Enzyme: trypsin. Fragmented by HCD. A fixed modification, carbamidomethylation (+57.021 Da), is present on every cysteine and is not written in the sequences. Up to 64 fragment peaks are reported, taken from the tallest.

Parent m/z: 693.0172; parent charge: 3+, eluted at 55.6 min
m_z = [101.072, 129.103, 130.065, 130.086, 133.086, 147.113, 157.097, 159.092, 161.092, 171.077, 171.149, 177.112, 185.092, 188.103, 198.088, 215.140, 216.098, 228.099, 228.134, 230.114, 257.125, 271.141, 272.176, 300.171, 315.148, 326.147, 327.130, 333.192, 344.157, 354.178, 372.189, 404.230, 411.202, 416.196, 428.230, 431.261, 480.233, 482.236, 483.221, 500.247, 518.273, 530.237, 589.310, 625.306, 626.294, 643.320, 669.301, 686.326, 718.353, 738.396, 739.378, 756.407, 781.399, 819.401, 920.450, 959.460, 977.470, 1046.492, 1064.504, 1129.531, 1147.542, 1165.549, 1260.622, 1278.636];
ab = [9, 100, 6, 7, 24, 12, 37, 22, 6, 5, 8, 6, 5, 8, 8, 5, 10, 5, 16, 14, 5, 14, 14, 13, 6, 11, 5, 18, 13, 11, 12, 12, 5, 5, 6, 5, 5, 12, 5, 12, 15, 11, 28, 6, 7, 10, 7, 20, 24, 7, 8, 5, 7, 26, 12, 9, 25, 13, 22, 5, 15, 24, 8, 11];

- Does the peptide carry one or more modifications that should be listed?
  The answer is yes: carbamylation on the N-terminus.

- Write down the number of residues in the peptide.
  A total of 18 residues.

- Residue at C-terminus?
  Lysine (K)

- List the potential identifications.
  [Carbamyl]-INTQWLLTSGTTEANAWK (0.85)

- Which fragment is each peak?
  101.07 [Imm-Q], 129.10 [a1], 130.09 [y1-NH3], 147.11 [y1], 157.10 [b1], 159.09 [Imm-W], 188.10 [internal NT-CO], 198.09 [internal NT-H2O], 215.14 [internal LT], 216.10 [internal NT], 230.11 [internal TQ], 257.13 [internal ANA], 271.14 [b2], 272.18 [internal WL-CO], 300.17 [internal WL], 315.15 [internal QW], 326.15 [internal NTQ-H2O], 333.19 [y2], 344.16 [internal NTQ], 354.18 [b3-H2O], 372.19 [b3], 404.23 [y3], 416.20 [internal TQW], 428.23 [internal QWL], 480.23 [y9-H2O^2], 482.24 [b4-H2O], 483.22 [b4-NH3], 500.25 [b4], 518.27 [y4], 530.24 [internal NTQW], 589.31 [y5], 669.30 [b5-NH3], 686.33 [b5], 718.35 [y6], 781.40 [b6-H2O], 819.40 [y7], 920.45 [y8], 959.46 [y9-H2O], 977.47 [y9], 1046.49 [y10-H2O], 1064.50 [y10], 1147.54 [y11-H2O], 1165.55 [y11], 1260.62 [y12-H2O], 1278.64 [y12]

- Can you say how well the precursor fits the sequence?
  theoretical_mz=693.0165; error=+1.0 ppm.

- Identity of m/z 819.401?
  Peak m/z 819.401 -> y7: the last 7 residues (TEANAWK), charge 1+.

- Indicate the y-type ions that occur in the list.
  y1, y2, y3, y4, y5, y6, y7, y8, y9, y10, y11 and y12.